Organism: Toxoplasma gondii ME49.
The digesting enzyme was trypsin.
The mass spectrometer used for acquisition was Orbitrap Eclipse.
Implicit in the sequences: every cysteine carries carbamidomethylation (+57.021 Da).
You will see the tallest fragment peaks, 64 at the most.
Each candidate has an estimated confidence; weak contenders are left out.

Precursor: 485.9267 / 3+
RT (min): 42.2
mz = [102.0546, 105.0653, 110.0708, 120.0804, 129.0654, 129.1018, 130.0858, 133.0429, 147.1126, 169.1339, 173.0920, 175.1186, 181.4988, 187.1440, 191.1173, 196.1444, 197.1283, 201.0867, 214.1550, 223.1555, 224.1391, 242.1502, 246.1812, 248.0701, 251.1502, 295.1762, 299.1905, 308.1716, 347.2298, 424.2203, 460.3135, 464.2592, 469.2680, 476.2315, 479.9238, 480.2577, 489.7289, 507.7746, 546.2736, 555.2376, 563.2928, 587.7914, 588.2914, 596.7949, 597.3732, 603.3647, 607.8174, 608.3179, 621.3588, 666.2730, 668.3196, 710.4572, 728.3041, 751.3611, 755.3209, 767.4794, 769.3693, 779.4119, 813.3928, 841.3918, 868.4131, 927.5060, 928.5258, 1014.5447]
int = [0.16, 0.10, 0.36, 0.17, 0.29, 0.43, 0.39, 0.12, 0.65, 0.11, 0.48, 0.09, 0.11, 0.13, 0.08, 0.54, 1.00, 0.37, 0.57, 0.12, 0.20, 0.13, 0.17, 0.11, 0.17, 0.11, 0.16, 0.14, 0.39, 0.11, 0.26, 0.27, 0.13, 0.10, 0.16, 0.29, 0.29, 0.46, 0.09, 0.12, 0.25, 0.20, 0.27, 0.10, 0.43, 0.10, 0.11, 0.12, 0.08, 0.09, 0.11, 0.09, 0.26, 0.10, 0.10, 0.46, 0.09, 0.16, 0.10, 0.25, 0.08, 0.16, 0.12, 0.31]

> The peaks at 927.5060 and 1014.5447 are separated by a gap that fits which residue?
The peaks are 87.0387 apart, matching serine (S) with residue mass 87.0320.

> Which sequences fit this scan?
QIAESCGIHITVK (very high)

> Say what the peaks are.
* 147.11 = y1
* 246.18 = y2
* 347.23 = y3
* 460.31 = y4
* 597.37 = y5
* 299.19 = y5^2
* 710.46 = y6
* 767.48 = y7
* 927.51 = y8
* 464.26 = y8^2
* 1014.54 = y9
* 507.77 = y9^2
* 607.82 = y11^2
* 242.15 = b2
* 129.10 = y1-18
* 130.09 = y1-17
* 563.29 = y10-18^2
* 224.14 = b2-18
* 295.18 = b3-18
* 424.22 = b4-18
* 728.30 = b7-18
* 841.39 = b8-18
* 489.73 = b9-18^2
* 546.27 = b10-18^2
* 596.79 = b11-18^2
* 214.16 = a2
* 479.92 = precursor-18^3
* 173.09 = internal AE-28
* 201.09 = internal AE
* 223.16 = internal IH-28
* 248.07 = internal SC
* 251.15 = internal IH
* 308.17 = internal GIH
* 102.05 = E immonium
* 110.07 = H immonium
* 133.04 = C(cam) immonium
* 608.32 = y11^2+i

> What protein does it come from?
SAG-related sequence SRS44 (SRS44, S8EZL1), residues 1102 to 1114.

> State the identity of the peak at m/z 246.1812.
The ion y2 gives the peak at m/z 246.1812; it corresponds to the last 2 residues (VK), charge 1+.

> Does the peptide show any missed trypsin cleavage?
None.

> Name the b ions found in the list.
b2.